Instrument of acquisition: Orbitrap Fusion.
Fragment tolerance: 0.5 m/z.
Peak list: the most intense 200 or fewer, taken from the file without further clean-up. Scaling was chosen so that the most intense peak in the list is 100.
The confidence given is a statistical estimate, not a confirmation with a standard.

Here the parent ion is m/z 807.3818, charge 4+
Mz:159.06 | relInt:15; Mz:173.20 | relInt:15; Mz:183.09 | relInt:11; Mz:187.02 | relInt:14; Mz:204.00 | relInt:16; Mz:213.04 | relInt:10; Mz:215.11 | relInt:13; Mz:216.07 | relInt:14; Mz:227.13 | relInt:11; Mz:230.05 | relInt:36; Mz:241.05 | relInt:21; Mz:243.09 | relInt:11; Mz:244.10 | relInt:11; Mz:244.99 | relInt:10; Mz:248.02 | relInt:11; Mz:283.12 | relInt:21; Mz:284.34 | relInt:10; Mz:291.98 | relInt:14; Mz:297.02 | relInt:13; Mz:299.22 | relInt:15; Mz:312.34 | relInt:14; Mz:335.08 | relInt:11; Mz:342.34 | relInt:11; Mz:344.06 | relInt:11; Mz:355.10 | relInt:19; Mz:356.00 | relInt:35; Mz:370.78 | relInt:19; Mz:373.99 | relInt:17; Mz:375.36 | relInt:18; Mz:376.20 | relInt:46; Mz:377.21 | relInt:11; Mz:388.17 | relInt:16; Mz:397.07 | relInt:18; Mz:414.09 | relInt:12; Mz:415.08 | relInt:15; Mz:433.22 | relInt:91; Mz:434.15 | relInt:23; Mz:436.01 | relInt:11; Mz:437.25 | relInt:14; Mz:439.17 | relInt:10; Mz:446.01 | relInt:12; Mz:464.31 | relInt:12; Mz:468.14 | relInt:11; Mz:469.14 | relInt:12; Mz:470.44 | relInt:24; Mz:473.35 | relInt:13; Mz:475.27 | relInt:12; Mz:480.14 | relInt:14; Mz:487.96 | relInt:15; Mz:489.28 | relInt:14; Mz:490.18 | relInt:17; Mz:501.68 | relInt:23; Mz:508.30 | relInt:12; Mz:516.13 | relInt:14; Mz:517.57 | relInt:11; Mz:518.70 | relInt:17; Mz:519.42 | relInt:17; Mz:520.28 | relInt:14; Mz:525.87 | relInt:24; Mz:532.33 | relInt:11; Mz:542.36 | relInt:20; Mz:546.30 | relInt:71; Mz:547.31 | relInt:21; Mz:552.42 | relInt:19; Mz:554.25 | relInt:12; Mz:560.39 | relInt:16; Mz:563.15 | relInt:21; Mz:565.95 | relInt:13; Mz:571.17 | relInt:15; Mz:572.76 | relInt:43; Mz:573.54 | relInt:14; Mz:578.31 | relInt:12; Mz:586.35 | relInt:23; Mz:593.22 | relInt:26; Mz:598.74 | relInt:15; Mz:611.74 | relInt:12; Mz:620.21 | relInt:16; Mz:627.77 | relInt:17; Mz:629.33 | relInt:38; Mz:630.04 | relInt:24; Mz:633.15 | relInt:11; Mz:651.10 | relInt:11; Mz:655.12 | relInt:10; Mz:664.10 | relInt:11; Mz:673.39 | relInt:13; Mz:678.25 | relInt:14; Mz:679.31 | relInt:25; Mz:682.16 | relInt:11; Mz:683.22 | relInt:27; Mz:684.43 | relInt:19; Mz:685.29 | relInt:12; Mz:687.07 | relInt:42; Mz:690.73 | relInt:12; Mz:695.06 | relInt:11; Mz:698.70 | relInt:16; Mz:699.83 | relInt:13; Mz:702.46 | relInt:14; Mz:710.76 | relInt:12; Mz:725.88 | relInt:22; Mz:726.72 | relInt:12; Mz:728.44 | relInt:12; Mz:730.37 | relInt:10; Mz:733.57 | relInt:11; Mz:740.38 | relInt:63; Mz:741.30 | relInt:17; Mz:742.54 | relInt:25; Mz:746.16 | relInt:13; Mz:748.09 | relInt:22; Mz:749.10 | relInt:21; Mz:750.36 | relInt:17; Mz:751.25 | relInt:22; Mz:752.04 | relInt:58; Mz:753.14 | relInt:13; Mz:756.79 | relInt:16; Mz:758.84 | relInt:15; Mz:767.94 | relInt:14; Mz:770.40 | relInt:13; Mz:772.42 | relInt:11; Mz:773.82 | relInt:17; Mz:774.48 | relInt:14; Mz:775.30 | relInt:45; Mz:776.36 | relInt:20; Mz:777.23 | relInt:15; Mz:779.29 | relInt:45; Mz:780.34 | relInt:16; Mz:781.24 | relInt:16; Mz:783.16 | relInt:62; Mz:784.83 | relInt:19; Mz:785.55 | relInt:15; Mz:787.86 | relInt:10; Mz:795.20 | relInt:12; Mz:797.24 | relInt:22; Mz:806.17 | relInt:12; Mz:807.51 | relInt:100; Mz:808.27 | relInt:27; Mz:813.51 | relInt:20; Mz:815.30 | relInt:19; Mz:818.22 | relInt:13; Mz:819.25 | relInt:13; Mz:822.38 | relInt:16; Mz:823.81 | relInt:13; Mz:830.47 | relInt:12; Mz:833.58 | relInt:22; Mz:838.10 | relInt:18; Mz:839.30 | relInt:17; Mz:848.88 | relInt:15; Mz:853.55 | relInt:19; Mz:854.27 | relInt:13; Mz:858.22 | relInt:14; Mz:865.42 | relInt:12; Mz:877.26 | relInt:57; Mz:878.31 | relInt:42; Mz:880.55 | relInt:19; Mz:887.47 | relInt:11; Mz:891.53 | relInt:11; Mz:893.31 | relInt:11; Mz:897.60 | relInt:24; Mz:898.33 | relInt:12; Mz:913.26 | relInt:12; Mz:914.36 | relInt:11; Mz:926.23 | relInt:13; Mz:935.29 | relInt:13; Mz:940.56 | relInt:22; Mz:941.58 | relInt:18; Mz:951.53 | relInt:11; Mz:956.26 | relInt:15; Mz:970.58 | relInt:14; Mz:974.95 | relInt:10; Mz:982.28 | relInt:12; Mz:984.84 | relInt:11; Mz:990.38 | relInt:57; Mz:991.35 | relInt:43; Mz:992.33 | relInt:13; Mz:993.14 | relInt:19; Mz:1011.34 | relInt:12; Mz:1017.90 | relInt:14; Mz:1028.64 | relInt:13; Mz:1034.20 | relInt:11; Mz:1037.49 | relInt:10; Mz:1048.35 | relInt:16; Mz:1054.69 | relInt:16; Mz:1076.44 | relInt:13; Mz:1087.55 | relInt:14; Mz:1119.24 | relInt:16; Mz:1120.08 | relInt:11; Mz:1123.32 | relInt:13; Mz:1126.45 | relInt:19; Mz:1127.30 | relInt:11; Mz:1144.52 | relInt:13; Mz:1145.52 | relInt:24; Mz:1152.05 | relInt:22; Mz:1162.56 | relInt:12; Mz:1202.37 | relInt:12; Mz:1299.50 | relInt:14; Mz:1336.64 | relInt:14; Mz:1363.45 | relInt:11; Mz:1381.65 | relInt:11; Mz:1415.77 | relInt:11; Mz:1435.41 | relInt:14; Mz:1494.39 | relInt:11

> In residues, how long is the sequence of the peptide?
A total of 24 residues.

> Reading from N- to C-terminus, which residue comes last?
That is lysine (K).

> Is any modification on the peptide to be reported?
Yes, specifically a TMT 6/10/11-plex tag on the N-terminus, oxidation on M1, phosphorylation on S2 and a TMT 6/10/11-plex tag on K24.

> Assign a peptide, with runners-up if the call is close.
(tmt)-M(ox)S(ph)FGEIEEDAYQEDLGFSLGHLGK(tmt), probability 99%

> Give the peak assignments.
376.20 (y1), 433.22 (y2), 434.15 (y2 M+1), 516.13 (a2), 546.30 (y3), 547.31 (y3 M+1), 572.76 (y9 2+), 593.22 (b3-H3PO4), 629.33 (y10 2+), 687.07 (y11 2+), 740.38 (y5), 741.30 (y5 M+1), 779.29 (b5-H3PO4), 780.34 (b5-H3PO4 M+1), 783.16 (parent-H3PO4 4+), 853.55 (y6), 877.26 (b5), 878.31 (b5 M+1), 940.56 (y7), 990.38 (b6), 991.35 (b6 M+1), 1054.69 (y17 2+), 1087.55 (y8), 1144.52 (y9), 1363.45 (b9)